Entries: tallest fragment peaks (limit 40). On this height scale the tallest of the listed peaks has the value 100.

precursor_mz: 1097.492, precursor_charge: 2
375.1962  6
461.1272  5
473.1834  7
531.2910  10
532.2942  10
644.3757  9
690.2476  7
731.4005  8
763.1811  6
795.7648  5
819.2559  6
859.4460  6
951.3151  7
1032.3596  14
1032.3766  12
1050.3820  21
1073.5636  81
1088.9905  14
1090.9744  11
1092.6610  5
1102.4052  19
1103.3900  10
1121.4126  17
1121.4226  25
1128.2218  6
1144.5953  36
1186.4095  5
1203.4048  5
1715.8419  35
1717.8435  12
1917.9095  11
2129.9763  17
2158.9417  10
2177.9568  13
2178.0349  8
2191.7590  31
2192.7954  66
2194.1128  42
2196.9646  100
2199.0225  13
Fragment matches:
mz,ion
1073.5636,y11
1144.5953,y12
1715.8419,y17
1121.4226,b10
1050.3820,b9
1088.9905,prec-NH3++
1032.3766,b9-H2O
1917.9095,y19
531.2910,y5
644.3757,y6
731.4005,y7
951.3151,b8
690.2476,b6
473.1834,internal PNM[+15.9949]N
375.1962,y3
819.2559,b7-H2O
461.1272,b4-H2O
Leading candidate: EM[+15.9949]SDPNM[+15.9949]NVAPGSTSLGVEAR
Estimated confidence: very high
Modified residues: oxidation on M2 and oxidation on M7 | Formula: C87H144N26O36S2 | Monoisotopic mass: 2192.9678 Da | Backbone bonds with an ion: 10 of 20 | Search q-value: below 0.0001 | Precursor neutral mass: 2192.969 Da | Order not fixed by the main ion series: E1-M2, S3-D4, P5-N6, M7-N8, P11-T14, G17-V18, E19-R21

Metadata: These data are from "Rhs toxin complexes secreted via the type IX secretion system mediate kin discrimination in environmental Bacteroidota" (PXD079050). Taxonomy: Chryseobacterium nematophagum. Recorded for this sample: material: culture supernatant (secreted proteins); time: overnight culture; extract: TCA precipitation. Digestion was done with trypsin. Recorded on timsTOF HT.